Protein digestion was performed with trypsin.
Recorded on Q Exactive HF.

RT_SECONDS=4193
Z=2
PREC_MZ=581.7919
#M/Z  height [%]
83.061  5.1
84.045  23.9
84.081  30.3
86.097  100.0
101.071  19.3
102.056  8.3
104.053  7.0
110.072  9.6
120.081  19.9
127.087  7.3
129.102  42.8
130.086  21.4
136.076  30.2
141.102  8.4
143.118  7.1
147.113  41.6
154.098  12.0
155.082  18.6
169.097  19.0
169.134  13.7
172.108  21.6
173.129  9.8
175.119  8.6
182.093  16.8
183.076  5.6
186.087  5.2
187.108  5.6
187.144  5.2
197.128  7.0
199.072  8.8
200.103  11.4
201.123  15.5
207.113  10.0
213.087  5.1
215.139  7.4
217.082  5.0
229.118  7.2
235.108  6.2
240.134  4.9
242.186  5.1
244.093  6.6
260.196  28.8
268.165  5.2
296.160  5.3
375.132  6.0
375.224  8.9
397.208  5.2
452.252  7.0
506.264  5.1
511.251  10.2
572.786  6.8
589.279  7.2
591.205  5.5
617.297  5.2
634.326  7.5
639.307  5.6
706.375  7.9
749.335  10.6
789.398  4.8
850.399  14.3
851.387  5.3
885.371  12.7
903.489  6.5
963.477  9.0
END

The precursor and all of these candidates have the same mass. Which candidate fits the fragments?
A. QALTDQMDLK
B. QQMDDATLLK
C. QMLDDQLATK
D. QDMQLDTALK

A, QALTDQMDLK. b and y ions matched: 8 for A, 2 for B, 2 for C and 4 for D.

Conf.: 99%
Fragment matches: 84.045 imm. Q-NH3 | 84.081 imm. K-NH3 | 86.097 imm. L/I | 101.071 a1 | 104.053 imm. M | 129.102 y1-H2O | 130.086 y1-NH3 | 147.113 y1 | 172.108 a2 | 182.093 b2-H2O | 183.076 b2-NH3 | 187.144 internal LT-CO | 197.128 internal LT-H2O | 199.072 internal TD-H2O | 200.103 b2 | 201.123 internal DL-CO | 215.139 internal LT | 217.082 internal TD | 229.118 internal DL | 242.186 y2-H2O | 244.093 internal DQ | 260.196 y2 | 296.160 b3-NH3 | 375.132 internal DQM | 375.224 y3 | 397.208 b4-NH3 | 506.264 y4 | 511.251 b5-H2O | 572.786 precursor-H2O 2+ | 617.297 y5-NH3 | 634.326 y5 | 639.307 b6-H2O | 850.399 y7 | 885.371 b8-H2O | 963.477 y8